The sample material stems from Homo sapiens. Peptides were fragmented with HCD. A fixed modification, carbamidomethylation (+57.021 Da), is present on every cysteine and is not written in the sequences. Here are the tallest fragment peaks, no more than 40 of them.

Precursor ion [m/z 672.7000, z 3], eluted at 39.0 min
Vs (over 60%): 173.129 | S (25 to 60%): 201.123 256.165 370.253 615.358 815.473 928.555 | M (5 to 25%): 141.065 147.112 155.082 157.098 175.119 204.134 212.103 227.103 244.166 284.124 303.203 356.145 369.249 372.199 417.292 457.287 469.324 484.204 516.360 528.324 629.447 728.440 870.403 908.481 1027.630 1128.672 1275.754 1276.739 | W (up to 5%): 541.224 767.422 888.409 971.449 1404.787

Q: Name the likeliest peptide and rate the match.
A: SLGPEEQFTVLSLSAGRPK (99%)

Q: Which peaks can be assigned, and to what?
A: 147.112 -> y1, 155.082 -> internal GP, 173.129 -> a2, 201.123 -> b2, 227.103 -> internal PE, 244.166 -> y2, 284.124 -> internal GPE, 356.145 -> internal PEE, 372.199 -> internal SAGR, 457.287 -> y4, 484.204 -> internal PEEQ, 528.324 -> y5, 615.358 -> y6, 728.440 -> y7, 815.473 -> y8, 870.403 -> b8-H2O, 888.409 -> b8, 908.481 -> y17++, 928.555 -> y9, 971.449 -> b9-H2O, 1027.630 -> y10, 1128.672 -> y11

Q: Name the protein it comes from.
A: Major vault protein (MVP, Q14764), residues 488 to 506.

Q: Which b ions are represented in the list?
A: b2 and b8.